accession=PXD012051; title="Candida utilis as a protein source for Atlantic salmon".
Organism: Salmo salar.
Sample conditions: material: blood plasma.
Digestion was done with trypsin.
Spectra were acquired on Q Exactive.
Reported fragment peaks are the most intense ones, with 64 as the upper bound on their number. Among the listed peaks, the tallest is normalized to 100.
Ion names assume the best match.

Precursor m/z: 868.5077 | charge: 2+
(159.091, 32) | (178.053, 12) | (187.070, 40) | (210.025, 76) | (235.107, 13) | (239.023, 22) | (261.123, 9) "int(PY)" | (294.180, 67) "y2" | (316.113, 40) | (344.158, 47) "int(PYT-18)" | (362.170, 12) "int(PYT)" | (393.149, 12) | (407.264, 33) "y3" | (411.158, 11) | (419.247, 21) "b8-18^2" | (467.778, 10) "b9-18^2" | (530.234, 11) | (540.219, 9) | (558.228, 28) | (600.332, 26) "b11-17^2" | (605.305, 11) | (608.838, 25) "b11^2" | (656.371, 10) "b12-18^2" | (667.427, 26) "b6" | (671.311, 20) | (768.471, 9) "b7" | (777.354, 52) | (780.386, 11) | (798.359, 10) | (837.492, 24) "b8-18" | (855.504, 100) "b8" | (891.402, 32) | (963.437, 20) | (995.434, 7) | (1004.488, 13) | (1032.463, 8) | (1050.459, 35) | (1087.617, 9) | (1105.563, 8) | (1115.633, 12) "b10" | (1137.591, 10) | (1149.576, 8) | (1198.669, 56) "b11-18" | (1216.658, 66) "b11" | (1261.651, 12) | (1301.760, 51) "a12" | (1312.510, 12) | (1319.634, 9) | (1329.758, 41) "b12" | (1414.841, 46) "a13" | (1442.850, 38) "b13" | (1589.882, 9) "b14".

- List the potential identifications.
  - RGIQIVTSPYTILFK, confident

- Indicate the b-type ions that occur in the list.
  b6, b7, b8, b10, b11, b12, b13 and b14.

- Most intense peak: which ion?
  m/z 855.504 is assigned as b8, that is, the first 8 residues (RGIQIVTS), charge 1+.